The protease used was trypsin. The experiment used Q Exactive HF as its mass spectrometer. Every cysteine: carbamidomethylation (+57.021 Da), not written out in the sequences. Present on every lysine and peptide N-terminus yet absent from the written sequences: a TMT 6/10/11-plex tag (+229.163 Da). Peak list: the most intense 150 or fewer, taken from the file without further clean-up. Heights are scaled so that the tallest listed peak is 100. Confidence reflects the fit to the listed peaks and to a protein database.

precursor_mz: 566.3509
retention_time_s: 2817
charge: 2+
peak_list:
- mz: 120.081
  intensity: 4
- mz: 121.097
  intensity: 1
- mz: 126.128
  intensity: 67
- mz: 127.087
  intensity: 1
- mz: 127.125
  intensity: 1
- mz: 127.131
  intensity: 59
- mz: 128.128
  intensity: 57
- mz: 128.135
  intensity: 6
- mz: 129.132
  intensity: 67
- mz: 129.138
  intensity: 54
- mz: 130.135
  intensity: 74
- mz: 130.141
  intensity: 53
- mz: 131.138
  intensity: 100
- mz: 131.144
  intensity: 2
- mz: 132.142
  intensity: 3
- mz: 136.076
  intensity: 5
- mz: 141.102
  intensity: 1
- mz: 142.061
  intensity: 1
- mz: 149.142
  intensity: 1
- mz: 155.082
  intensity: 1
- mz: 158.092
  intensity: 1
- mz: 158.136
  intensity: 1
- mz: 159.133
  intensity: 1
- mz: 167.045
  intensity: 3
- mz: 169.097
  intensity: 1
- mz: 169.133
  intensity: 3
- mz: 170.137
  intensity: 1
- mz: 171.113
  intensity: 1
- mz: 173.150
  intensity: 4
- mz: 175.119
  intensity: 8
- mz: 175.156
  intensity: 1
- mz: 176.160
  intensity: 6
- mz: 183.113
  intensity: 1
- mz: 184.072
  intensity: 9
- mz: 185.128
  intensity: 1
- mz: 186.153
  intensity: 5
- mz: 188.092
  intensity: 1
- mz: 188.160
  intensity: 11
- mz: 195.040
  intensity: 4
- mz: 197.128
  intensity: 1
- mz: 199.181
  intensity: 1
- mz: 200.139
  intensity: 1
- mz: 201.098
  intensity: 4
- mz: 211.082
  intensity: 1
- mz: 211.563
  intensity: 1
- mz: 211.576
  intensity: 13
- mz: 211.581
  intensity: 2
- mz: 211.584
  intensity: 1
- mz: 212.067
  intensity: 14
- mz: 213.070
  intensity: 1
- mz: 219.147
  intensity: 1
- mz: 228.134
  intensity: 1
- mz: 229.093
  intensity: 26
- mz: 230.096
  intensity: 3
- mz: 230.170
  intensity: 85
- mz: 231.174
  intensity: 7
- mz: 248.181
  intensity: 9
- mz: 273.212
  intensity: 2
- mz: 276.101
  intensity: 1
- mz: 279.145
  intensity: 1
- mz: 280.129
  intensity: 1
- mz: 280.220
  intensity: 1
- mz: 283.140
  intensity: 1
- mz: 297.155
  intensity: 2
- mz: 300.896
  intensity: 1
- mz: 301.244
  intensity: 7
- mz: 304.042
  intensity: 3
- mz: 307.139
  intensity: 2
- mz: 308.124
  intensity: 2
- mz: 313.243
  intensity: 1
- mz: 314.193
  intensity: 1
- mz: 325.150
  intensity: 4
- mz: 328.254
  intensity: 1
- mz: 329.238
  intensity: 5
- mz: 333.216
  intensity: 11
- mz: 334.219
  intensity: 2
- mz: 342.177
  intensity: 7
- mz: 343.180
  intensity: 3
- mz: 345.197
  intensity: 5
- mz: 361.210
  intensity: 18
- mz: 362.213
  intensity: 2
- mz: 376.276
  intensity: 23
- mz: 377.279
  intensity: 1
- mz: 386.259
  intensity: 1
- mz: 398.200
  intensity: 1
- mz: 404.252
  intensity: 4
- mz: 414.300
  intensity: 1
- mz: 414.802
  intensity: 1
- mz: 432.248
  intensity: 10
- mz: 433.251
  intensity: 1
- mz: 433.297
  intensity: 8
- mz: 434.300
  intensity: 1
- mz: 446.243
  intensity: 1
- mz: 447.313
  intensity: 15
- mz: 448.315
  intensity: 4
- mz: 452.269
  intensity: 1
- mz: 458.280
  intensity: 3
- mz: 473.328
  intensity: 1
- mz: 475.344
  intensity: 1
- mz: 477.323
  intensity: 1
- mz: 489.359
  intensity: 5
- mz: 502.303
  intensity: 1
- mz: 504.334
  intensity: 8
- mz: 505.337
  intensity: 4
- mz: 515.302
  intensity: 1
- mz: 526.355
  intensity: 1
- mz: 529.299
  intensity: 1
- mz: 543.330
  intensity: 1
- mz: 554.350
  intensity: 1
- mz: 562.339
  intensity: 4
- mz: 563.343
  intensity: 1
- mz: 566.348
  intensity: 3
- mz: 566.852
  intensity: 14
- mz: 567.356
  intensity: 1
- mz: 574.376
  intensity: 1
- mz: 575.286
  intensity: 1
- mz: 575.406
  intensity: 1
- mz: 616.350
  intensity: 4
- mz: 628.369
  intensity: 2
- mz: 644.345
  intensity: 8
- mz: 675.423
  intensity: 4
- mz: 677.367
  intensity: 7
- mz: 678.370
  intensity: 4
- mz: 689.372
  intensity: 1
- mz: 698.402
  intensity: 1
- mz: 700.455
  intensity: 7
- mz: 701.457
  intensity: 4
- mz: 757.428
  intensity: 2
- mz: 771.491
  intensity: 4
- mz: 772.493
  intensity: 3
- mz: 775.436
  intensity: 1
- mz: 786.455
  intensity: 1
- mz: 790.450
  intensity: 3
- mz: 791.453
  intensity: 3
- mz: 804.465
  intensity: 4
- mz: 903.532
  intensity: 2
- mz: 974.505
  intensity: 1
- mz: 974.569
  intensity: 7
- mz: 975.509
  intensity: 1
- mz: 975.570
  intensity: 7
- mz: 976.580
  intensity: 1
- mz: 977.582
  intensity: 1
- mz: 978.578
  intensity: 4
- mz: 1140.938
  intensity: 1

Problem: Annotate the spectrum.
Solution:
ion	m/z
y1 +K	376.276
y2 +G	433.297
y3 +A	504.334
y5 +PV	700.455
y6 +A	771.491
b1 +M	361.210
b2 +A	432.248
b3 +P	529.299
b4 +V	628.369
a1	333.216
a2	404.252
parent++	566.348
internal VAG	228.134
whole tag	230.170
tag reporter	126.128
tag reporter	127.125
tag reporter	127.131
tag reporter	128.128
tag reporter	128.135
tag reporter	129.132
tag reporter	129.138
tag reporter	130.135
tag reporter	130.141
tag reporter	131.138
tag reporter	131.144
tag reporter isotope	132.142
whole tag isotope	231.174
a1 isotope	334.219
b1 isotope	362.213
y1 isotope	377.279
b2 isotope	433.251
y2 isotope	434.300
y3 isotope	505.337
y5 isotope	701.457
y6 isotope	772.493

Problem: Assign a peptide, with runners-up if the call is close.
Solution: {"MAPVAGK": "firm, 99%"}

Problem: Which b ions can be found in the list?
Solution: b1, b2, b3 and b4.

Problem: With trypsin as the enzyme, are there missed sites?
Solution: None were missed.